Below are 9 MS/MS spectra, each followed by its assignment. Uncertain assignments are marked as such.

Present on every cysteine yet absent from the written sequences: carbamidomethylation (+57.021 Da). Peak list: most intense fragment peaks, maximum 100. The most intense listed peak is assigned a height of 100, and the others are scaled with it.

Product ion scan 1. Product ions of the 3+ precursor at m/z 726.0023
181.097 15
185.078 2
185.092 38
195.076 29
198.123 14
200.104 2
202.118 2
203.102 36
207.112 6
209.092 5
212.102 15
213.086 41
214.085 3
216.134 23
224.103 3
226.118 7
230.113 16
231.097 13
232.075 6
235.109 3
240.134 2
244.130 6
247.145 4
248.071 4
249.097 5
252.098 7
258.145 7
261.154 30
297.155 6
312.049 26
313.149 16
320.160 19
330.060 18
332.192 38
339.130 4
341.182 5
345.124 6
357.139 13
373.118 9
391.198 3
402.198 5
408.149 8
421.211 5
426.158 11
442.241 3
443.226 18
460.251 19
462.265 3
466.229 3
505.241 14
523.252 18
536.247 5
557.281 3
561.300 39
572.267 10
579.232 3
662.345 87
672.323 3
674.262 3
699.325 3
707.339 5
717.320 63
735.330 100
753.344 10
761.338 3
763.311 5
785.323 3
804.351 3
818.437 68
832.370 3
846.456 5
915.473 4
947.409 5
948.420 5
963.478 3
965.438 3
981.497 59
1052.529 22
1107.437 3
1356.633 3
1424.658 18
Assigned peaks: int SK-H2O (198.123), int QA (200.104), int TQ-CO (202.118), a2 (203.102), int AY-CO (207.112), int PN (212.102), b2-H2O (213.086), int SK (216.134), int TQ (230.113), b2 (231.097), int CA (232.075), int AY (235.109), int K[Formyl]T-H2O (240.134), y2-NH3 (244.130), int K[Formyl]T (258.145), y2 (261.154), int YK[Formyl] (320.160), y3 (332.192), b4-H2O (357.139), int AYK[Formyl] (391.198), int TTQA (402.198), int YK[Formyl]T (421.211), y4-H2O (442.241), y4-NH3 (443.226), y4 (460.251), int SSKY (466.229), y5 (561.300), b6-H2O (572.267), y6 (662.345), b7-H2O (735.330), b7 (753.344), y7 (818.437), b9-NH3 (947.409), b9-NH3 M+1 (948.420), y8-H2O (963.478), y8 (981.497), y9 (1052.529), b10-NH3 (1107.437)
Peptide call: ETGSSKYPNCAYK[Formyl]TTQANK (fairly confident, 90%)
Mass error: -2.4 ppm; Matched intensity: 65%; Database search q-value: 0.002; Source protein: Ribonuclease pancreatic (RNASE1, P61823); Order taken from the database: E1-T2, G3-Y7, P8-C10, N18-K19

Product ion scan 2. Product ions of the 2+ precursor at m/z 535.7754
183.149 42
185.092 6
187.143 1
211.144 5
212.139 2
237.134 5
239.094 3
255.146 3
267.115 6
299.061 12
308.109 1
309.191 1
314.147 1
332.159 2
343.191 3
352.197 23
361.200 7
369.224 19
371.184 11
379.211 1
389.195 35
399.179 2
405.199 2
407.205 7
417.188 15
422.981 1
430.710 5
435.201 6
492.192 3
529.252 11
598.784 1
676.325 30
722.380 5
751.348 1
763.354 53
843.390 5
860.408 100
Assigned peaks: a2 (183.149), int PS (185.092), b2 (211.144), y2-NH3 (255.146), int FC (308.109), int PSF-H2O (314.147), int PSF (332.159), y3-NH3 (352.197), y3 (369.224), y7++ (430.710), int PSFC (492.192), y4 (529.252), y5 (676.325), y6 (763.354), y7 (860.408)
Peptide call: PLPSFCPPR (confident, 99%)
Mass error: -1.5 ppm; Matched intensity: 70%; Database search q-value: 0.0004; Source protein: Keratinocyte proline-rich protein (KPRP, Q5T749); Order taken from the database: P1-L2, P7-R9

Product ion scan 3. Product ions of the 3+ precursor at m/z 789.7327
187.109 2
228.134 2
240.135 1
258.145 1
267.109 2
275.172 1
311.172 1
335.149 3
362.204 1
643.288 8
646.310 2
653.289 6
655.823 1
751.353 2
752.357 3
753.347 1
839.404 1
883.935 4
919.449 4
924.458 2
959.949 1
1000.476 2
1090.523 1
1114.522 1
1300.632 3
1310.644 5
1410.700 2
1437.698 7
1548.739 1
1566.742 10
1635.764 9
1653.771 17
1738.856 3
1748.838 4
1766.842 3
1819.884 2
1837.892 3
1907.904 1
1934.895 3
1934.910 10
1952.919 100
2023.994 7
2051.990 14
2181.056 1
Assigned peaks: no ion series assigned
Peptide call: none found

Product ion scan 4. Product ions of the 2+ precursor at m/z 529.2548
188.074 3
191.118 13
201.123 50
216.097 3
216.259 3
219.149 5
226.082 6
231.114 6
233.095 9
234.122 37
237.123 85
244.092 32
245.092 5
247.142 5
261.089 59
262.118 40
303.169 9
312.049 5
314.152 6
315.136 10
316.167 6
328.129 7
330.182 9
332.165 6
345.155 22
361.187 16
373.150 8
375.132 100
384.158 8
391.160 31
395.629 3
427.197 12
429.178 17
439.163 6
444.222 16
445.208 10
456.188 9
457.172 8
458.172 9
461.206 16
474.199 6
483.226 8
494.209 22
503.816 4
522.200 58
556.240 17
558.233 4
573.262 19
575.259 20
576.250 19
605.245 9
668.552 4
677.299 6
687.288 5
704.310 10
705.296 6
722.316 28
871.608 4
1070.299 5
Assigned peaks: b2 (201.123), y2 (237.123), b3-H2O (314.152), b3 (332.165), int NFV (361.187), int ENF-H2O (373.150), int MEN (375.132), int ENF (391.160), b4 (461.206), int VMEN (474.199), int MENF (522.200), b6-H2O (704.310), b6-NH3 (705.296), b6 (722.316)
Peptide call: TVMENFVAF (confident, 99%)
Mass error: +0.0 ppm; Matched intensity: 44%; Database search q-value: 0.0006; Source protein: Albumin (ALB, P02769); Order taken from the database: T1-V2, N5-F6, A8-F9

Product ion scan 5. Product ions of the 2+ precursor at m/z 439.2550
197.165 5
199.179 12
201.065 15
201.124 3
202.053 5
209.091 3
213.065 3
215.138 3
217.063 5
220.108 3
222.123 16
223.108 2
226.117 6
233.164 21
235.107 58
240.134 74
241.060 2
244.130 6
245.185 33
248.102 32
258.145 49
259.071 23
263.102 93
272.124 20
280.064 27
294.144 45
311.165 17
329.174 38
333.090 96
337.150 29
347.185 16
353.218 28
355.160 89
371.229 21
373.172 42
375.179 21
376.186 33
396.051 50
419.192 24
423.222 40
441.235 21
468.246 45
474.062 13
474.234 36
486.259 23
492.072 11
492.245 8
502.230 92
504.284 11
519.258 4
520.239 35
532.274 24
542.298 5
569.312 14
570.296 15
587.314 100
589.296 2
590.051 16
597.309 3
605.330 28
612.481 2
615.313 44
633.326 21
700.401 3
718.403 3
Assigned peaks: b2-H2O (240.134), y2 (245.185), b2 (258.145), b3-H2O (355.160), b3 (373.172), int DFI (376.186), a4 (492.245), b4-H2O (502.230), int KDFI (504.284), b4 (520.239), a5 (605.330), b5-H2O (615.313), b5 (633.326)
Peptide call: EKDFIIL (fairly confident, 85%); else something unlisted (doubtful, 15%)
Mass error: -0.3 ppm; Matched intensity: 33%; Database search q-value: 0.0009; Source protein: Regulator of nonsense transcripts 1 (UPF1, Q92900); Order taken from the database: E1-K2

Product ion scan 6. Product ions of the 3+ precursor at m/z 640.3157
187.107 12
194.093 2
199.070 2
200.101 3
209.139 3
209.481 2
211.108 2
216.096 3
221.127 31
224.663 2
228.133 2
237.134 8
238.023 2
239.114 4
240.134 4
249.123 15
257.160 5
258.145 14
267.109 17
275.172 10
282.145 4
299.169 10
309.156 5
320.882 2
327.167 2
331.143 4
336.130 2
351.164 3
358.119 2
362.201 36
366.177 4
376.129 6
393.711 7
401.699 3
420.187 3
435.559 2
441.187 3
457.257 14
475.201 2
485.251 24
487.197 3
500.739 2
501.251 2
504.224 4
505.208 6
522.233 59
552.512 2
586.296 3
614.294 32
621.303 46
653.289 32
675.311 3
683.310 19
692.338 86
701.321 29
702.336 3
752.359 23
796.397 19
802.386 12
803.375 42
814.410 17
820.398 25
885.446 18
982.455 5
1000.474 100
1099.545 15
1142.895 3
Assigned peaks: int QA (200.101), int VH-CO (209.139), int SQ (216.096), a2 (221.127), int VQ (228.133), int VH (237.134), int HE-CO (239.114), b2 (249.123), y2-H2O (257.160), y2-NH3 (258.145), int HE (267.109), y2 (275.172), int VQA (299.169), int AVC (331.143), b6++ (351.164), int CSQ-H2O (358.119), y3 (362.201), int VHE (366.177), int CSQ (376.129), y7-H2O++ (401.699), a4 (457.257), b4 (485.251), b9++ (500.739), y4-H2O (504.224), y4-NH3 (505.208), y4 (522.233), a5 (586.296), b5 (614.294), y5 (621.303), y6-NH3 (675.311), b6-H2O (683.310), y6 (692.338), b6 (701.321), b7-H2O (796.397), y7-H2O (802.386), y7-NH3 (803.375), b7 (814.410), y7 (820.398), b8 (885.446), b9-H2O (982.455), b9 (1000.474), b10 (1099.545)
Peptide call: TFVHESLADVQAVCSQK (confident, 99%)
Mass error: -0.1 ppm; Matched intensity: 86%; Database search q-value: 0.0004; Source protein: Ribonuclease pancreatic (RNASE1, P61823); Order taken from the database: T1-F2, V3-H4, Q16-K17

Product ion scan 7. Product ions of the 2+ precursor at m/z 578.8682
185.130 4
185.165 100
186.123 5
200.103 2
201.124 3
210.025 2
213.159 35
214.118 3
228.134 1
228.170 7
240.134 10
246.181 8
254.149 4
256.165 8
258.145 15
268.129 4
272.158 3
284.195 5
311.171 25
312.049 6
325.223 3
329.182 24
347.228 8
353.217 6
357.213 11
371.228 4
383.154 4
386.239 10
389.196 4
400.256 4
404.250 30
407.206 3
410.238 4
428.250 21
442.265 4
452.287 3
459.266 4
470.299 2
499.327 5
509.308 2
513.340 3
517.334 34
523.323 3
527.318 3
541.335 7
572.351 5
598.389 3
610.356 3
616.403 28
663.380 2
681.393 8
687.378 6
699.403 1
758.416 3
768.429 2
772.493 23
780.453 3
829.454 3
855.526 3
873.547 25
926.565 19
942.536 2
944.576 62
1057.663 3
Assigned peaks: int IA (185.130), a2 (185.165), int TV (201.124), b2 (213.159), y2-H2O (228.170), int TK[Formyl]-H2O (240.134), y2 (246.181), int K[Formyl]V (256.165), int TK[Formyl] (258.145), b3 (284.195), int ATK[Formyl]-H2O (311.171), int ATK[Formyl] (329.182), y3 (347.228), int TK[Formyl]V (357.213), int VLGT (371.228), y4-H2O (386.239), y4 (404.250), int ATK[Formyl]V (428.250), int IATK[Formyl] (442.265), int TK[Formyl]VL (470.299), y5-H2O (499.327), a5 (513.340), y5 (517.334), b5-H2O (523.323), b5 (541.335), y6-H2O (598.389), y6 (616.403), y7 (772.493), y8-H2O (855.526), y8 (873.547), y9-H2O (926.565), y9 (944.576), y10 (1057.663)
Peptide call: VIATK[Formyl]VLGTVK (tentative, 45%); else VLATK[Formyl]VLGTVK (tentative, 45%)

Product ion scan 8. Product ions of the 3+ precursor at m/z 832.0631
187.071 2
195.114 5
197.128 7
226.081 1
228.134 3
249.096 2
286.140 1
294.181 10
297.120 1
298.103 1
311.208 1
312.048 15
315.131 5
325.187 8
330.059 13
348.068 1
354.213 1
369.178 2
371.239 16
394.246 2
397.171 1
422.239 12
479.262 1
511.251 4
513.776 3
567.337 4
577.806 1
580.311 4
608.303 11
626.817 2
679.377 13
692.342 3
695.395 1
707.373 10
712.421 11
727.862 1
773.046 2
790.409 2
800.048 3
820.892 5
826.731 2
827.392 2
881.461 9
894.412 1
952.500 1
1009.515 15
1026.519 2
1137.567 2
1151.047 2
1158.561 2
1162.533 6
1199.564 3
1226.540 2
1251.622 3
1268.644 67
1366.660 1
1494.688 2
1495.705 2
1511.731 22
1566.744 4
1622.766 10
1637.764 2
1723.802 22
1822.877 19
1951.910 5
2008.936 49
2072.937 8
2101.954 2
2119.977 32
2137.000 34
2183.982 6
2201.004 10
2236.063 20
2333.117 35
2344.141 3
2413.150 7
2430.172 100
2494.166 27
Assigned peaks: b2 (195.114), int GEV (286.140), b3 (294.181), int QGE-H2O (297.120), int QGE (315.131), int PVQ (325.187), y3-NH3 (354.213), y3 (371.239), a4 (394.246), b4 (422.239), b5 (479.262), int PVQGE (511.251), y10++ (513.776), y5-NH3 (567.337), y11++ (577.806), a6 (580.311), b6 (608.303), a7 (679.377), y13++ (692.342), y6-NH3 (695.395), b7 (707.373), y6 (712.421), y14++ (727.862), b8-CH4SO (790.409), y16++ (820.892), y8-NH3 (881.461), y17++ (894.412), y9-NH3 (952.500), y10-NH3 (1009.515), y11-NH3 (1137.567), b12-CH4SO (1162.533), b12 (1226.540), y12-NH3 (1251.622), y12 (1268.644), y13-NH3 (1366.660), y15-NH3 (1494.688), y15 (1511.731), y16-H2O (1622.766), y17-CH4SO (1723.802), y18-CH4SO (1822.877), y20-CH4SO (2008.936), y20 (2072.937), y21-CH4SO (2137.000), y21-NH3 (2183.982), y21 (2201.004), y22-CH4SO (2236.063), y23-CH4SO (2333.117), parent (2494.166)
Peptide call: PPVQGEVM[Oxidation]EGADNQGAGEQGRPVR (confident, 99%)
Mass error: +0.3 ppm; Matched intensity: 69%; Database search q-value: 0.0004; Source protein: Y-box-binding protein 1 (YBX1, P67809); Order taken from the database: G15-E18, Q19-R21, P22-R24

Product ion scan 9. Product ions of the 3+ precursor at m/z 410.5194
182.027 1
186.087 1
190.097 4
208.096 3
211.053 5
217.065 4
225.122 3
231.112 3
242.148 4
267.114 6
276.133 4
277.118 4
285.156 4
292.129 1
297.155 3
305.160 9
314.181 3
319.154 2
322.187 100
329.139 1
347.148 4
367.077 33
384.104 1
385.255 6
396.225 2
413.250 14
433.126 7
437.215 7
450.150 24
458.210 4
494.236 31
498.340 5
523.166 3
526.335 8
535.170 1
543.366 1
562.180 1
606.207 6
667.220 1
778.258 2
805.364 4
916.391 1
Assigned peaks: y5++ (276.133), y2-NH3 (305.160), y2 (322.187), y3 (437.215), y4 (494.236)
Peptide call: GGFNM[Oxidation]RGGN[Deamidated]FR (doubtful, 30%); else something unlisted (leaning, 70%)

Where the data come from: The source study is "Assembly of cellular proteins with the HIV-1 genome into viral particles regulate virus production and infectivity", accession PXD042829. The sample material stems from Homo sapiens. Proteolytic enzyme: trypsin. Instrument for these spectra: Q Exactive. Fragment m/z values are singly charged equivalents where a charge could be assigned, and as recorded otherwise.